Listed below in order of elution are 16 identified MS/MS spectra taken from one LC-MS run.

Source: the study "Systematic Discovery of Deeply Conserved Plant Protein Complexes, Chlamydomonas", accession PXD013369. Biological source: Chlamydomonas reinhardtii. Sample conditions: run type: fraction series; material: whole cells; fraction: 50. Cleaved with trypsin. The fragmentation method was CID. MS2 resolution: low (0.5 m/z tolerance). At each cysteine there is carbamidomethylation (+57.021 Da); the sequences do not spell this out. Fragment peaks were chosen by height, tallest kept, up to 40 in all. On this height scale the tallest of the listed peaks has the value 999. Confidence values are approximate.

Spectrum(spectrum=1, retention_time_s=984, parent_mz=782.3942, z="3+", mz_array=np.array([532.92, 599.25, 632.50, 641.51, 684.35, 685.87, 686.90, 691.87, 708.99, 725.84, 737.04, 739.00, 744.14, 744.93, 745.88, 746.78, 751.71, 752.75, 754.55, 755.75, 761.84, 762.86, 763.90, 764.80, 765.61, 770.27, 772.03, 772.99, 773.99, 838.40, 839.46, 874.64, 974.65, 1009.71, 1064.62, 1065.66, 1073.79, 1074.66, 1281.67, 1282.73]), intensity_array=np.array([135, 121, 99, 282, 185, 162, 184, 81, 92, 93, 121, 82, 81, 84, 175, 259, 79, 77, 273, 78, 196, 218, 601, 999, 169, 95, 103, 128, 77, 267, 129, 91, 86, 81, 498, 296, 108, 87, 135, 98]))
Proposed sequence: AKQAAEPKEEAQPEPEEAPAPK [90%]
Mods: none; Share of listed intensity explained: 38%; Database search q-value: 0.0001
Fragment matches: [(838.40, "y8+"), (1064.62, "y10+"), (761.84, "y14++"), (1009.71, "y19++"), (1073.79, "y20++"), (599.25, "b6+"), (1281.67, "b12+"), (641.51, "b12++"), (754.55, "b14++"), (532.92, "y10++ or b10-H2O++"), (632.50, "y12++ or b12-H2O++"), (839.46, "y8+ isotope"), (1065.66, "y10+ isotope"), (1282.73, "b12+ isotope")]

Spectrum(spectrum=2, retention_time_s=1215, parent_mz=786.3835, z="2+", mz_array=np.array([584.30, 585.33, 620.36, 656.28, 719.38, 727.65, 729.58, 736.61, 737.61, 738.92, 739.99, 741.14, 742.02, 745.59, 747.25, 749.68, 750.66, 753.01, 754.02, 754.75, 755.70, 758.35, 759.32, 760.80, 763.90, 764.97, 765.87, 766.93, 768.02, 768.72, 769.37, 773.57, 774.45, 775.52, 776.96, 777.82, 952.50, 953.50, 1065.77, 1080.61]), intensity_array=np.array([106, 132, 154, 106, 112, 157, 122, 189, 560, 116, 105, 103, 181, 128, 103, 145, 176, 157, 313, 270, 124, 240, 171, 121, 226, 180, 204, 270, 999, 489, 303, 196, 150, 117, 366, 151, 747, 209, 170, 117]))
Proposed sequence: M(+15.99)LGSSGAPGAAAGGGAAPR [90%]
Mods: oxidation on M1; Share of listed intensity explained: 22%; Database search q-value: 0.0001
Fragment matches: [(585.33, "y7+"), (656.28, "y8+"), (727.65, "y9+"), (952.50, "y12+"), (1080.61, "y14+"), (620.36, "b7+"), (776.96, "prec-H2O++"), (953.50, "y12+ isotope")]

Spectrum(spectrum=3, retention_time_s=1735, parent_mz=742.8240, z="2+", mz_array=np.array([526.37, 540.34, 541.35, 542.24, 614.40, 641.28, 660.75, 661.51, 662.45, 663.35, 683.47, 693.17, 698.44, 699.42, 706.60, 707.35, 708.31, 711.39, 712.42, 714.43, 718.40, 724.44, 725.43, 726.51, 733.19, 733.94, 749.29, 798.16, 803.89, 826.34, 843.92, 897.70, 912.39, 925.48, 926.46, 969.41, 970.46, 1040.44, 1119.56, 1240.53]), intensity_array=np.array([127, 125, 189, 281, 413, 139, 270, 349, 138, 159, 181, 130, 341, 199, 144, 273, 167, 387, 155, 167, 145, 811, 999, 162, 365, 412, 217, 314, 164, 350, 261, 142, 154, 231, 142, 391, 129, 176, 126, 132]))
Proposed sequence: LMAEAGYPEESCK [90%]
Mods: only the fixed ones; Share of listed intensity explained: 17%; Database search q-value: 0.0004
Fragment matches: [(749.29, "y6+"), (912.39, "y7+"), (969.41, "y8+"), (1040.44, "y9+"), (1240.53, "y11+"), (718.40, "b7-H2O+"), (733.94, "prec-H2O++"), (970.46, "y8+ isotope")]

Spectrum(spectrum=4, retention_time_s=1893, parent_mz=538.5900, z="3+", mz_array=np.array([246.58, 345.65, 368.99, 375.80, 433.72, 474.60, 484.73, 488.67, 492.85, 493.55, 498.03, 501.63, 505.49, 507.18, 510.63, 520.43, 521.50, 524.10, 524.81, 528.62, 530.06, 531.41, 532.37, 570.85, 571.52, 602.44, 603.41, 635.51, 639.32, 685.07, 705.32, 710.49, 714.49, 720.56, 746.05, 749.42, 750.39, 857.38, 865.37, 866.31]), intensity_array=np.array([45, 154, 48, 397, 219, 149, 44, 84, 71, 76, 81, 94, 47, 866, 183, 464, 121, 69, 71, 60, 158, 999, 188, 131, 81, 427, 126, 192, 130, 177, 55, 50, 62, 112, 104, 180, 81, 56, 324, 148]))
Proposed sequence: SHLADDPEFAGEVAR [99%]
Mods: none; Share of listed intensity explained: 61%; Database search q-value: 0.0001
Fragment matches: [(474.60, "y4+"), (531.41, "y5+"), (602.44, "y6+"), (749.42, "y7+"), (488.67, "y9++"), (639.32, "b6+"), (368.99, "b7++"), (865.37, "b8+"), (507.18, "b9++"), (570.85, "b11++"), (635.51, "b12++"), (685.07, "b13++"), (720.56, "b14++"), (498.03, "b9-H2O++"), (532.37, "y5+ isotope"), (750.39, "y7+ isotope"), (866.31, "b8+ isotope")]

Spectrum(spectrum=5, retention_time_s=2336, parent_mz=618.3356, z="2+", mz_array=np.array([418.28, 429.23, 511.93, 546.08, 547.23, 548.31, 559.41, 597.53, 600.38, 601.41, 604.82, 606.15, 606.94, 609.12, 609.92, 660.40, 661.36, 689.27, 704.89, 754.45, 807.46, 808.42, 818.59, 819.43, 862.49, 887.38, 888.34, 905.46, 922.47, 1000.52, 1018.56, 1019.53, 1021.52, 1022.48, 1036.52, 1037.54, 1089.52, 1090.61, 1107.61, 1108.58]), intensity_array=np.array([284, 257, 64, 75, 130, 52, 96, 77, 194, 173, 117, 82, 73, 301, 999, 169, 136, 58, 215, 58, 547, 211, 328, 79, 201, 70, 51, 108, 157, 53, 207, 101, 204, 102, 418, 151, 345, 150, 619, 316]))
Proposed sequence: KANDFLESLAK [99%]
Mods: none; Share of listed intensity explained: 62%; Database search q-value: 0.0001
Fragment matches: [(418.28, "y4+"), (547.23, "y5+"), (660.40, "y6+"), (807.46, "y7+"), (922.47, "y8+"), (1036.52, "y9+"), (1107.61, "y10+"), (429.23, "b4+"), (689.27, "b6+"), (818.59, "b7+"), (905.46, "b8+"), (1018.56, "b9+"), (1089.52, "b10+"), (887.38, "b8-H2O+"), (1000.52, "b9-H2O+"), (609.12, "prec-H2O++"), (808.42, "y7+ isotope"), (819.43, "b7+ isotope"), (1037.54, "y9+ isotope"), (1090.61, "b10+ isotope"), (1108.58, "y10+ isotope")]

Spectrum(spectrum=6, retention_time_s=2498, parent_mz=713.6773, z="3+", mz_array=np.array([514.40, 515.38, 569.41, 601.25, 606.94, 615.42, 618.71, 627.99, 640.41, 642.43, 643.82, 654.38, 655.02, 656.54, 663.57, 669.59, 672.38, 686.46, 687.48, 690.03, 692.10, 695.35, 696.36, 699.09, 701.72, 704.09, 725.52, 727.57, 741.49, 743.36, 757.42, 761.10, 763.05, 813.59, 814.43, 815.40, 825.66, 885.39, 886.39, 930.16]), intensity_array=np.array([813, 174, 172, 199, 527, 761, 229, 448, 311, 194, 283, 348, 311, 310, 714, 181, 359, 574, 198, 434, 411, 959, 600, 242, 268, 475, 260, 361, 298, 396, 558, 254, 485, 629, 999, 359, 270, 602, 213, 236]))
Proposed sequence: AAEEAEAAAAPAEEAAATPLER [90%]
Mods: none; Share of listed intensity explained: 65%; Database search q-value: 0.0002
Fragment matches: [(514.40, "y4+"), (615.42, "y5+"), (686.46, "y6+"), (757.42, "y7+"), (627.99, "y12++"), (663.57, "y13++"), (699.09, "y14++"), (601.25, "b6+"), (672.38, "b7+"), (743.36, "b8+"), (814.43, "b9+"), (885.39, "b10+"), (656.54, "b14++"), (692.10, "b15++"), (727.57, "b16++"), (763.05, "b17++"), (813.59, "b18++"), (761.10, "y16-H2O++"), (825.66, "y17-H2O++"), (725.52, "y15-H2O++ or b8-H2O+"), (515.38, "y4+ isotope"), (687.48, "y6+ isotope"), (815.40, "b9+ isotope"), (886.39, "b10+ isotope")]

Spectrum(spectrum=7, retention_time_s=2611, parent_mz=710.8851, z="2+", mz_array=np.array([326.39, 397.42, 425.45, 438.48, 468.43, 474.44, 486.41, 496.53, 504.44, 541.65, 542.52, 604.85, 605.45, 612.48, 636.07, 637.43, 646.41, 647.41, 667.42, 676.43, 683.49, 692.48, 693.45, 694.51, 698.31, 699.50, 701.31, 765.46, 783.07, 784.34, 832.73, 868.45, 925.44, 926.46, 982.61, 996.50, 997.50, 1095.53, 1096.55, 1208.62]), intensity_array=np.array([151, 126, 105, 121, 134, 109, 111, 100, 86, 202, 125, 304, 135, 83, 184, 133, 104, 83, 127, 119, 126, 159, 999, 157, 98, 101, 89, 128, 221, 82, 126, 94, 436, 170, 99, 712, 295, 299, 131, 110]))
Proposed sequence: VLLVACQYEVAR [99%]
Mods: only the fixed ones; Share of listed intensity explained: 48%; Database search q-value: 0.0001
Fragment matches: [(474.44, "y4+"), (637.43, "y5+"), (765.46, "y6+"), (925.44, "y7+"), (996.50, "y8+"), (1095.53, "y9+"), (1208.62, "y10+"), (604.85, "y10++"), (326.39, "b3+"), (425.45, "b4+"), (496.53, "b5+"), (784.34, "b7+"), (397.42, "a4+"), (468.43, "a5+"), (926.46, "y7+ isotope"), (997.50, "y8+ isotope"), (1096.55, "y9+ isotope")]

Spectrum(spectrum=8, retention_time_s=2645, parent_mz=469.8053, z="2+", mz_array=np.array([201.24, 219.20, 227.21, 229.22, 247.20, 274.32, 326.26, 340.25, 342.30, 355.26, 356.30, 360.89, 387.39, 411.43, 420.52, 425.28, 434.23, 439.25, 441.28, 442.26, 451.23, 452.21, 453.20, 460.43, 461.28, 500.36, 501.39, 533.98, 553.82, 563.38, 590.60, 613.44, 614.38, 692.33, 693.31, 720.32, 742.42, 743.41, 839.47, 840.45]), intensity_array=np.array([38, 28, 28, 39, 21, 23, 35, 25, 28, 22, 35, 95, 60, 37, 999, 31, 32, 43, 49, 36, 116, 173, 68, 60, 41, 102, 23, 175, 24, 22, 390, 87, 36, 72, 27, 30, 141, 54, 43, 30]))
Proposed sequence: VPEIILVR [99%]
Mods: none; Share of listed intensity explained: 49%; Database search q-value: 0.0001
Fragment matches: [(274.32, "y2+"), (387.39, "y3+"), (500.36, "y4+"), (613.44, "y5+"), (742.42, "y6+"), (839.47, "y7+"), (420.52, "y7++"), (326.26, "b3+"), (439.25, "b4+"), (501.39, "y4+ isotope"), (614.38, "y5+ isotope"), (743.41, "y6+ isotope"), (840.45, "y7+ isotope")]

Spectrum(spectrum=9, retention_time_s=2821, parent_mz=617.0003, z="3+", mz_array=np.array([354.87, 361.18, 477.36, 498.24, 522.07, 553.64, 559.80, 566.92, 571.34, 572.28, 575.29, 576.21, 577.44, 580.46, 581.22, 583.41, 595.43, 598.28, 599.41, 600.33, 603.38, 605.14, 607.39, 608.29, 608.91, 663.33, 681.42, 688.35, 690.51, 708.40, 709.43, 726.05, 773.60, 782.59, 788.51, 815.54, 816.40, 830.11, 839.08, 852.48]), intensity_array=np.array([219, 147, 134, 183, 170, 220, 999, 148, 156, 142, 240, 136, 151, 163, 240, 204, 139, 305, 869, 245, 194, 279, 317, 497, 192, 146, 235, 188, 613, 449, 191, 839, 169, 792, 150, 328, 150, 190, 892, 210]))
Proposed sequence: TALLAHAFATGSPLHWR [99%]
Mods: none; Share of listed intensity explained: 50%; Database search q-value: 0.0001
Fragment matches: [(361.18, "y2+"), (498.24, "y3+"), (708.40, "y5+"), (354.87, "y5++"), (852.48, "y7+"), (477.36, "y8++"), (690.51, "y12++"), (726.05, "y13++"), (782.59, "y14++"), (839.08, "y15++"), (559.80, "y15+++"), (607.39, "b6+"), (571.34, "b12++"), (709.43, "y5+ isotope")]

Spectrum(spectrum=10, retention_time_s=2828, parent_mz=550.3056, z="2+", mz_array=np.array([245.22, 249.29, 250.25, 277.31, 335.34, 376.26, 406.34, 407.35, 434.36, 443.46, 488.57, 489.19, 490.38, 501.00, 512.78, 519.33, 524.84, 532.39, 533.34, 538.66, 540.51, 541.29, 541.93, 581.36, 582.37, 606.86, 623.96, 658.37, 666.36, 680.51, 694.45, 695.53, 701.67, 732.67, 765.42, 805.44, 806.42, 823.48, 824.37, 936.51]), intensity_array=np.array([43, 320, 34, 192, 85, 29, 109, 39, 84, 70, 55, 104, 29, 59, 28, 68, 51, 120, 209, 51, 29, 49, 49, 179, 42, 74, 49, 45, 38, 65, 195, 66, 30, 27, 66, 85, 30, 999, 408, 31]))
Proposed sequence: YIELFVSTK [99%]
Mods: none; Share of listed intensity explained: 69%; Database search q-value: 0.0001
Fragment matches: [(335.34, "y3+"), (434.36, "y4+"), (581.36, "y5+"), (694.45, "y6+"), (823.48, "y7+"), (277.31, "b2+"), (406.34, "b3+"), (519.33, "b4+"), (666.36, "b5+"), (765.42, "b6+"), (805.44, "y7-H2O+"), (249.29, "a2+"), (407.35, "b3+ isotope"), (582.37, "y5+ isotope"), (695.53, "y6+ isotope"), (824.37, "y7+ isotope")]

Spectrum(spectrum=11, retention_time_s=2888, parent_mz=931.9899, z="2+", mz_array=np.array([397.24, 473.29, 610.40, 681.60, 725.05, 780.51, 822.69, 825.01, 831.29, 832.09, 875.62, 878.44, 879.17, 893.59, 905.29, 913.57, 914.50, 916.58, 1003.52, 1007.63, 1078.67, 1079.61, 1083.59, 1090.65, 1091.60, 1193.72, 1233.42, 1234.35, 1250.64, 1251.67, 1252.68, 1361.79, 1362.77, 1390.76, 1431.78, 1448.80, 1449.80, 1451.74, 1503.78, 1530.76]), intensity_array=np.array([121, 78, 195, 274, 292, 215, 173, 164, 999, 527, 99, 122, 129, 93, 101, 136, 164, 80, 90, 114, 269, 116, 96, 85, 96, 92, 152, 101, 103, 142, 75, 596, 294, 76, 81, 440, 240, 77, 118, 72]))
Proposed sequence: (+42.01)-ATTVSPADANLGLHIANR [99%]
Mods: acetylation on the N-terminus; Share of listed intensity explained: 55%; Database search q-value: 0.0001
Fragment matches: [(473.29, "y4+"), (610.40, "y5+"), (780.51, "y7+"), (893.59, "y8+"), (1007.63, "y9+"), (1078.67, "y10+"), (1193.72, "y11+"), (1361.79, "y13+"), (681.60, "y13++"), (1448.80, "y14+"), (725.05, "y14++"), (825.01, "y16++"), (1083.59, "b11+"), (1390.76, "b14+"), (1503.78, "b15+"), (1431.78, "y14-NH3+"), (1530.76, "y15-NH3+"), (397.24, "b4-H2O+"), (875.62, "y17++ or y8-H2O+"), (1079.61, "y10+ isotope"), (1362.77, "y13+ isotope"), (1449.80, "y14+ isotope")]

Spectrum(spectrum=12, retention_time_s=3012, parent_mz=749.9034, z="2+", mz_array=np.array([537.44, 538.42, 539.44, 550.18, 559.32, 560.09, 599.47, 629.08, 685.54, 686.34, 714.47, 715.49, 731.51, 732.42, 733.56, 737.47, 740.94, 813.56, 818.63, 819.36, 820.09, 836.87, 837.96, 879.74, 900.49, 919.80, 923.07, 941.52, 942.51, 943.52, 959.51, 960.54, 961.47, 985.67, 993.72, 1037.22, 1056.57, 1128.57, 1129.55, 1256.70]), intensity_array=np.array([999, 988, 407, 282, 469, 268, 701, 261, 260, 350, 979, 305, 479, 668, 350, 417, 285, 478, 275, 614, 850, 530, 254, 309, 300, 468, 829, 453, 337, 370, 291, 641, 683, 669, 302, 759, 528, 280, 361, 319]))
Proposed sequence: LESLDQVDPELLK [99%]
Mods: none; Share of listed intensity explained: 27%; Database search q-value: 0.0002
Fragment matches: [(599.47, "y5+"), (714.47, "y6+"), (813.56, "y7+"), (941.52, "y8+"), (1056.57, "y9+"), (1256.70, "y11+"), (629.08, "y11++"), (686.34, "b6+"), (900.49, "b8+"), (740.94, "prec-H2O++"), (715.49, "y6+ isotope"), (942.51, "y8+ isotope")]

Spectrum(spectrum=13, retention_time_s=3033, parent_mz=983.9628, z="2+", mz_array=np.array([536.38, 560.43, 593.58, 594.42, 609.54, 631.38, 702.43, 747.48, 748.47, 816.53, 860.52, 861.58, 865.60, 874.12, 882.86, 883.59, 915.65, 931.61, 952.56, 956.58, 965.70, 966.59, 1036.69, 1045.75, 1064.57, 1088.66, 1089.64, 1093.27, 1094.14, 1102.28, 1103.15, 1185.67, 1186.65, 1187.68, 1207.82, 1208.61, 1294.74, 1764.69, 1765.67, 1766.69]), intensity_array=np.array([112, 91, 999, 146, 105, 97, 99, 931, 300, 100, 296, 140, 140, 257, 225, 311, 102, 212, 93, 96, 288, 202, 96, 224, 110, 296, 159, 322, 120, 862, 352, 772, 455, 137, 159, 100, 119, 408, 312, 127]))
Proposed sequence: GSFFAYTEAQYAAGENIK [90%]
Mods: none; Share of listed intensity explained: 19%; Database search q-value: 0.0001
Fragment matches: [(560.43, "y5+"), (631.38, "y6+"), (702.43, "y7+"), (865.60, "y8+"), (1064.57, "y10+"), (1294.74, "y12+"), (1102.28, "b10+"), (956.58, "b9-H2O+"), (1103.15, "b10+ isotope")]

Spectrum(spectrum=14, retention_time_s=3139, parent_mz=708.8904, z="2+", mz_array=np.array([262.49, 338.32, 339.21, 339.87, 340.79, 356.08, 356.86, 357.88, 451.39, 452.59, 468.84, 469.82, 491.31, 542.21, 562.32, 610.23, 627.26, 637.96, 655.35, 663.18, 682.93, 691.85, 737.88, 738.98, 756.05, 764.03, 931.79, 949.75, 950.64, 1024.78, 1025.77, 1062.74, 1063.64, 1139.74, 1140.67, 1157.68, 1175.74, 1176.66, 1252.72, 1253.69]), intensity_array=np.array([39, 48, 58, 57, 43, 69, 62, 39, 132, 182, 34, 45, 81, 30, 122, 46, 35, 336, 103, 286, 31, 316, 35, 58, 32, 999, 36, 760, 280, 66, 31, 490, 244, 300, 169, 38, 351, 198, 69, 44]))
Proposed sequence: QLILWTTADDLK [90%]
Mods: none; Share of listed intensity explained: 47%; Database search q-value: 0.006
Fragment matches: [(949.75, "y8+"), (1062.74, "y9+"), (1175.74, "y10+"), (931.79, "y8-H2O+"), (338.32, "b3-NH3+"), (451.39, "b4-NH3+"), (1024.78, "b9-H2O+"), (1139.74, "b10-H2O+"), (1252.72, "b11-H2O+"), (950.64, "y8+ isotope"), (1063.64, "y9+ isotope"), (1176.66, "y10+ isotope")]

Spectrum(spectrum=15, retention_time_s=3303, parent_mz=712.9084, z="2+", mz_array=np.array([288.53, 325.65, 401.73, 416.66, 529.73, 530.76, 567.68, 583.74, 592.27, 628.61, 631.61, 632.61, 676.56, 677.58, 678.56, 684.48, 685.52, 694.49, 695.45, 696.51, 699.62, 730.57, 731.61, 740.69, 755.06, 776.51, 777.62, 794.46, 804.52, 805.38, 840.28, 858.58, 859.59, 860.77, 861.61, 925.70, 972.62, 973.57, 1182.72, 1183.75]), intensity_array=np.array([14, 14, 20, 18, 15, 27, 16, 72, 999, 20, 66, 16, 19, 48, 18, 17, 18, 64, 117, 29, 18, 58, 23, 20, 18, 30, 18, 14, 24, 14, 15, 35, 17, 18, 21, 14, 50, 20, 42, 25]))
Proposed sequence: ELPLNQVTELLR [99%]
Mods: none; Share of listed intensity explained: 76%; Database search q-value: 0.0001
Fragment matches: [(631.61, "y5+"), (730.57, "y6+"), (858.58, "y7+"), (972.62, "y8+"), (1182.72, "y10+"), (592.27, "y10++"), (695.45, "b6+"), (677.58, "b6-H2O+"), (776.51, "b7-H2O+"), (632.61, "y5+ isotope"), (678.56, "b6-H2O+ isotope"), (696.51, "b6+ isotope"), (731.61, "y6+ isotope"), (777.62, "b7-H2O+ isotope"), (859.59, "y7+ isotope"), (973.57, "y8+ isotope"), (1183.75, "y10+ isotope")]

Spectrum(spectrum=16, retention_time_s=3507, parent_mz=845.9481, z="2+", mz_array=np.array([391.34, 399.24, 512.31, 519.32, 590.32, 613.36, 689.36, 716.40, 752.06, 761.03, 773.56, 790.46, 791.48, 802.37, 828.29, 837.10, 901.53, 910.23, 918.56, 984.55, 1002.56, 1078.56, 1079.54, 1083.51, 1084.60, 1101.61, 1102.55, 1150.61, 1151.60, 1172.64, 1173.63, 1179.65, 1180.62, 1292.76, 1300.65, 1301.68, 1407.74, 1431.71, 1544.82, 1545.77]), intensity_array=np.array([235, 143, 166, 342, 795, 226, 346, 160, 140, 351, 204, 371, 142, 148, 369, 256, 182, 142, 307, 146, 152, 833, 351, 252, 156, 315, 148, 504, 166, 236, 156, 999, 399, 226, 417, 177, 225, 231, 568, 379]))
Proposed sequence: GLLDLTCQTVAQMIK [99%]
Mods: only the fixed ones; Share of listed intensity explained: 86%; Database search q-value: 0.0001
Fragment matches: [(391.34, "y3+"), (519.32, "y4+"), (590.32, "y5+"), (689.36, "y6+"), (790.46, "y7+"), (918.56, "y8+"), (1078.56, "y9+"), (1179.65, "y10+"), (1292.76, "y11+"), (1407.74, "y12+"), (761.03, "y13++"), (399.24, "b4+"), (512.31, "b5+"), (613.36, "b6+"), (773.56, "b7+"), (1002.56, "b9+"), (1101.61, "b10+"), (1172.64, "b11+"), (1300.65, "b12+"), (1431.71, "b13+"), (1544.82, "b14+"), (752.06, "y13-H2O++"), (984.55, "b9-H2O+"), (1083.51, "b10-H2O+"), (901.53, "b8+ or y8-NH3+"), (837.10, "prec-H2O++"), (791.48, "y7+ isotope"), (1079.54, "y9+ isotope"), (1102.55, "b10+ isotope"), (1173.63, "b11+ isotope"), (1180.62, "y10+ isotope"), (1301.68, "b12+ isotope"), (1545.77, "b14+ isotope")]